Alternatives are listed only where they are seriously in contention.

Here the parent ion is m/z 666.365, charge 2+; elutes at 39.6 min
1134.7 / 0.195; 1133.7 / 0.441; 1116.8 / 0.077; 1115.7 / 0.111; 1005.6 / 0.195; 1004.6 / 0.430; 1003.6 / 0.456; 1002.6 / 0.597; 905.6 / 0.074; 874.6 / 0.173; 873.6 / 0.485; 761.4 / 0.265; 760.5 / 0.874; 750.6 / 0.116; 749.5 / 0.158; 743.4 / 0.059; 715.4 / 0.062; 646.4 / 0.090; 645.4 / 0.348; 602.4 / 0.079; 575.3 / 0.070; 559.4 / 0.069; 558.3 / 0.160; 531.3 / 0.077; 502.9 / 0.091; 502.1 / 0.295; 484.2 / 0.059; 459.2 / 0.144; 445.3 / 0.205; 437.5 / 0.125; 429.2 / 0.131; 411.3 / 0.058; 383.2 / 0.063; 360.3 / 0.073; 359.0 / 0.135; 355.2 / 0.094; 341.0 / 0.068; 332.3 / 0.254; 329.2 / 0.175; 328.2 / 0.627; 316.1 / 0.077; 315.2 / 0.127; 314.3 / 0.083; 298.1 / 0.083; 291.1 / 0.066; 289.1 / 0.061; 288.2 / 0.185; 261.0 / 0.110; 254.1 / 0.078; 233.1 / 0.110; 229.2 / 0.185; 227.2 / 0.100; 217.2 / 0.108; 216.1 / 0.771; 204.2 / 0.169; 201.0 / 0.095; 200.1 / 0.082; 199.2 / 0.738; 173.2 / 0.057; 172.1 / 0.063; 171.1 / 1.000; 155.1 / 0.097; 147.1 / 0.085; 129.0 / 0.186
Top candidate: VVEMIDSLLQGK
Certainty: 99%
Modified residues: none | Formula: C58H102N14O19S | Monoisotopic mass: 1330.7166 Da | Intensity explained: 58% | Backbone bonds with an ion: 10 of 11 | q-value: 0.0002 | Protein: Putative solute-binding component of ABC transporter (Ccel_1987, B8I3J2) | Position in protein: 319-330 | Taxon: Ruminiclostridium cellulolyticum | Precursor neutral mass: 1330.715 Da | Order not shown by the fragments: none
Peak identities: y1 = 147.1 | a2 = 171.1 | b2 = 199.2 | y2 = 204.2 | y3-H2O = 314.3 | y3-NH3 = 315.2 | b3 = 328.2 | y3 = 332.3 | y8 2+ = 437.5 | y4 = 445.3 | b4 = 459.2 | y5 = 558.3 | y5 M+1 = 559.4 | y6 = 645.4 | y6 M+1 = 646.4 | y7-NH3 = 743.4 | y7 = 760.5 | y7 M+1 = 761.4 | y8 = 873.6 | y8 M+1 = 874.6 | y9 = 1004.6 | y9 M+1 = 1005.6 | y10-H2O = 1115.7 | y10-H2O M+1 = 1116.8 | y10 = 1133.7 | y10 M+1 = 1134.7

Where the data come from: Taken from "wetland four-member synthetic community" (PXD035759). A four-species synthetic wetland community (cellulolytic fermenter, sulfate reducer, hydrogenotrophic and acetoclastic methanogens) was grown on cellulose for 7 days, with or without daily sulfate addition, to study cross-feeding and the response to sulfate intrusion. The sample: organism: Ruminiclostridium cellulolyticum + Desulfovibrio vulgaris + Methanospirillum hungatei + Methanosaeta concilii; strain: H10 + Hildenborough + JF-1 + GP6; material: cells (quad-culture cell pellet); medium: modified VM medium with 10 g/L cellulose. Cleaved with trypsin. Acquisition: HCD on LTQ Orbitrap Elite. Fragments were measured at unit resolution, so match them within 0.5 m/z.